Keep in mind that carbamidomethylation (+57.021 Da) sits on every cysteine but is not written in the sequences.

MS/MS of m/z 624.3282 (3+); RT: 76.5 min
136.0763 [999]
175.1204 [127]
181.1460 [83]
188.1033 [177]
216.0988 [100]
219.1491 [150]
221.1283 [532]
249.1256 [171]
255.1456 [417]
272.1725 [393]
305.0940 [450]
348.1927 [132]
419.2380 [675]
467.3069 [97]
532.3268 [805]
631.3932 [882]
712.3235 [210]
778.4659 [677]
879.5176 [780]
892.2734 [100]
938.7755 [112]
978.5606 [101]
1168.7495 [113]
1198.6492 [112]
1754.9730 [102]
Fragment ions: Y immonium (136.0763); y1 (175.1204); a2 (188.1033); b2 (216.0988); int(TF-CO) (221.1283); int(TF) (249.1256); y2-NH3 (255.1456); y2 (272.1725); int(VTF) (348.1927); y3 (419.2380); y4 (532.3268); y5 (631.3932); b8-H2O (712.3235); y6 (778.4659); y7 (879.5176); y8 (978.5606); y10 (1198.6492)
Interpretation: NTGTGEIGYVTFVLFPR
Match probability: 99%
PTMs: none
Formula: C87H131N21O25
Error: +0.1 ppm
Matched intensity: 86%
Stretches of unproven order: N1-T2, G3-I7, G8-Y9

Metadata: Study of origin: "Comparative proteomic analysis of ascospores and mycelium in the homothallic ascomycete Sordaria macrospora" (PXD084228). organism=Sordaria macrospora. The sample: genotype: wild type; medium: SWG medium. Protease: trypsin. For these measurements the instrument was Q Exactive HF and fragmentation was done by HCD.